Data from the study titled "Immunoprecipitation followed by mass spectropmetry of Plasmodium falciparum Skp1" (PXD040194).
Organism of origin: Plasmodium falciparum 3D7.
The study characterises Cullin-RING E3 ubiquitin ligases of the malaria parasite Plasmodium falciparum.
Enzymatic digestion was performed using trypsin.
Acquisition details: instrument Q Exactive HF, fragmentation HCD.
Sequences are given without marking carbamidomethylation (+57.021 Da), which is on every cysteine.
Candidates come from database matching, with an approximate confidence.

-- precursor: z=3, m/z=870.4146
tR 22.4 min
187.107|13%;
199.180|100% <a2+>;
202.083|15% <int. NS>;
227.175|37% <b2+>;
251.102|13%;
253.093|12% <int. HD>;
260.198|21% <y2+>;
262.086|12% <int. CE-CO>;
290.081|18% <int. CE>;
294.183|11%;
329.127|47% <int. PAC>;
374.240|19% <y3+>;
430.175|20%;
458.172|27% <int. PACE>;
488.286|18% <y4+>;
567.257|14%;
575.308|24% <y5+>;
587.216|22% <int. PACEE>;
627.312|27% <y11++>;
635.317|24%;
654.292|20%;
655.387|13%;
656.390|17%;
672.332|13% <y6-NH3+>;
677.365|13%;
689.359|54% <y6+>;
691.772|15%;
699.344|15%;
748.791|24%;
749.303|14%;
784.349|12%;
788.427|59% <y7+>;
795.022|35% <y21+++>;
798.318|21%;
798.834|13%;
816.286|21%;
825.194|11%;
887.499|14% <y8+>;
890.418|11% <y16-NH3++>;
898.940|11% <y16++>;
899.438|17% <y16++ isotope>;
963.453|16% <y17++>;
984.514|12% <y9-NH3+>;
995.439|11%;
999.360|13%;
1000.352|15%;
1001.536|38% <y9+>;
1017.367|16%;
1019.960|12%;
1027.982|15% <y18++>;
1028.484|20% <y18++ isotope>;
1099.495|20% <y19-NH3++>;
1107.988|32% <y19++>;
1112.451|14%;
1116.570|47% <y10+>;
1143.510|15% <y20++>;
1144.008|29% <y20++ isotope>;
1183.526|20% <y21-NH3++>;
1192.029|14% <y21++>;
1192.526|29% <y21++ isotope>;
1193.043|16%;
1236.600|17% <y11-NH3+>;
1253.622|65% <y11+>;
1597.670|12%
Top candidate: ILPACEENDNSIHDNVVNSNNIK 0.99
Mods: only the fixed ones
Chemical formula: C107H173N33O41S
Protein match: serine--tRNA ligase (PF3D7_0717700, Q8IBS3)
Residues: 139-161
Organism: Plasmodium falciparum
Measured neutral mass: 2608.222 Da
Stretches of unproven order: N8-I12, I22-K23